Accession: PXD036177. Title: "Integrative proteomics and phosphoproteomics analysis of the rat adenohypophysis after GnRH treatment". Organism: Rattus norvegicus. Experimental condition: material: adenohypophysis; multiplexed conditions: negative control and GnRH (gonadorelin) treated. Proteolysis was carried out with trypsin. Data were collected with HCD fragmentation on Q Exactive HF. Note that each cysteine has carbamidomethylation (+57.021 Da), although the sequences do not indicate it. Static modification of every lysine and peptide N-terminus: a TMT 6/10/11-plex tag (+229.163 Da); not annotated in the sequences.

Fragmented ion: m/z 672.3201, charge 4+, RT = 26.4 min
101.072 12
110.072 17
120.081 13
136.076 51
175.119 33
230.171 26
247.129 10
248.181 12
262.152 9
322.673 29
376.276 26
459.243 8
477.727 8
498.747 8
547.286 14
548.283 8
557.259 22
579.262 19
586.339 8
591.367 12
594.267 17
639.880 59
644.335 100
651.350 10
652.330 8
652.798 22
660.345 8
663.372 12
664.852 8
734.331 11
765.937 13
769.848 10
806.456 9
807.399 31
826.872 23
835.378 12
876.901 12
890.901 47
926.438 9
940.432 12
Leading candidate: TREN[+0.9840]ECHFYAGGQVYPGEVSR
Confidence: 90%
Calculated mass: 2685.2445 Da
Precursor mass error: +2.5 ppm
Intensity explained: 64%
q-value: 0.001
Protein match: Peroxiredoxin-4 (Prdx4, Q9Z0V5)
Location: 48-68
Protein's organism: Rattus norvegicus
Neutral mass: 2685.251 Da
Order taken from the database: T1-H7, G17-V19
Peak assignments: y1 at 175.119, y2 at 262.152, y5 at 547.286, y6 at 644.335, y6++ at 322.673, y7 at 807.399, b7++ at 579.262, b8++ at 652.798, b9++ at 734.331, b10++ at 769.848, b12++ at 826.872, b13++ at 890.901, b13+++ at 594.267, b14++ at 940.432, Q immonium at 101.072, H immonium at 110.072, F immonium at 120.081, Y immonium at 136.076, cleaved tag at 230.171